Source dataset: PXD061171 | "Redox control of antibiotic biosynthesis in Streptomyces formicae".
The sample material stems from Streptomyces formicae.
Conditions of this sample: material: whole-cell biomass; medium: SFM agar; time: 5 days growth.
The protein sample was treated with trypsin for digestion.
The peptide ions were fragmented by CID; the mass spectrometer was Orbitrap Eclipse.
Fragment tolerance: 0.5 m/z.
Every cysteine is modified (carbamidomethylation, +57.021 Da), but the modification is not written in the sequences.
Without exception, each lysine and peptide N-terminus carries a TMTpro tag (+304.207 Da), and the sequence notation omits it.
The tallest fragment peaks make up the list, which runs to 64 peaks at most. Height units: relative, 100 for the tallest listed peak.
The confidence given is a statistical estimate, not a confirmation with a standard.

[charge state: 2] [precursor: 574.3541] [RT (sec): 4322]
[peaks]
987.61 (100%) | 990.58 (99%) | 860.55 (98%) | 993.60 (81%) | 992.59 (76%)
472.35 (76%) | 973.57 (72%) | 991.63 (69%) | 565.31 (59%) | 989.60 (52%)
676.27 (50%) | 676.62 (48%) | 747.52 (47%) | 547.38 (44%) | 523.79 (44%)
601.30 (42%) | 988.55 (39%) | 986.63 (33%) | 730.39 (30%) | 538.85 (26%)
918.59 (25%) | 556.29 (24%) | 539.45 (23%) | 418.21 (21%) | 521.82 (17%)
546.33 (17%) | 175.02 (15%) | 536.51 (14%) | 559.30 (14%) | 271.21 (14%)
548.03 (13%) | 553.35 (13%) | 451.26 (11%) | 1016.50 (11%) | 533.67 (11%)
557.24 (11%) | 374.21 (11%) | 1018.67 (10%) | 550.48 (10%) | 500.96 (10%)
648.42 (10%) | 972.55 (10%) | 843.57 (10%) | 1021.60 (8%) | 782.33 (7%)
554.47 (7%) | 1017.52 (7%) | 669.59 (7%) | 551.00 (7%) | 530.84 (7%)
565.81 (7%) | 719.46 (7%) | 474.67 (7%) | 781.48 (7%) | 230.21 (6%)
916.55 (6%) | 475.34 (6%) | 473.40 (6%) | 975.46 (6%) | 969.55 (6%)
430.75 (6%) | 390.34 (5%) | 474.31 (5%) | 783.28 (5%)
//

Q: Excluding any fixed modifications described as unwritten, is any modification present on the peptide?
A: No modifications to list.

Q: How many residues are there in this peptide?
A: The peptide is 7 residues long.

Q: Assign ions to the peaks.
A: {"y1": 175.02, "y4": 472.35, "y5": 601.30, "y6": 730.39, "b1": 418.21, "b2": 547.38, "b3": 676.27, "b4": 747.52, "b5": 860.55, "b6": 973.57, "y2-NH3": 271.21, "a1": 390.34, "a3": 648.42, "a4": 719.46, "precursor-H2O²⁺": 565.31, "y4 13C": 473.40}

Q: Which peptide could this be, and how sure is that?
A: {"LEEALIR": "99%"}

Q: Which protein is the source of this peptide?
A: Octanoyltransferase (lipB, A0ABY3WRD7), residues 106 to 112.

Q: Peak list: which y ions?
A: y1, y4, y5 and y6.